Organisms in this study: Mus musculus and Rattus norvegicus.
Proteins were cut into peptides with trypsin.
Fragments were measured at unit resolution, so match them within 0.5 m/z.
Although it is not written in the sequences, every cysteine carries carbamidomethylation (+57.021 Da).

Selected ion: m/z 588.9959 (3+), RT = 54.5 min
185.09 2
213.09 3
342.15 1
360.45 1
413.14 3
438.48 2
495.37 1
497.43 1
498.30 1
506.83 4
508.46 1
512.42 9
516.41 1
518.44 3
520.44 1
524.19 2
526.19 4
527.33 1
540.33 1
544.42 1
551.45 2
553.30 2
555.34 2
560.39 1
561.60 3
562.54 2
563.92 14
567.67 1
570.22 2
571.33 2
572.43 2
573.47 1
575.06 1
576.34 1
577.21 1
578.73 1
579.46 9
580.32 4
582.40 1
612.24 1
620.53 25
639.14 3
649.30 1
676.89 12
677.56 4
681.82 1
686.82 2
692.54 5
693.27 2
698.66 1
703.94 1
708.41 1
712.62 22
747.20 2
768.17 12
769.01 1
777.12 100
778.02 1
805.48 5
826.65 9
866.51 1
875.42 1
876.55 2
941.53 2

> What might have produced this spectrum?
1) IVEAILNHPAFAEGKR (confidence 0.99)

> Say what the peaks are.
506.83: y9++
563.92: y10++
620.53: y11++
676.89: y12++
712.62: y13++
777.12: y14++
518.44: y14+++
826.65: y15++
551.45: y15+++
213.09: b2
413.14: b4
526.19: b5
512.42: y14-H2O+++
185.09: a2
768.17: y14-H2O++ or y14-NH3++
527.33: b5 13C

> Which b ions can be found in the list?
b2, b4 and b5.

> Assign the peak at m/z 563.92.
What appears at m/z 563.92 is y10++, namely the last 10 residues (NHPAFAEGKR), charge 2+.

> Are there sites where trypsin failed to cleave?
Uncut after K15; total 1.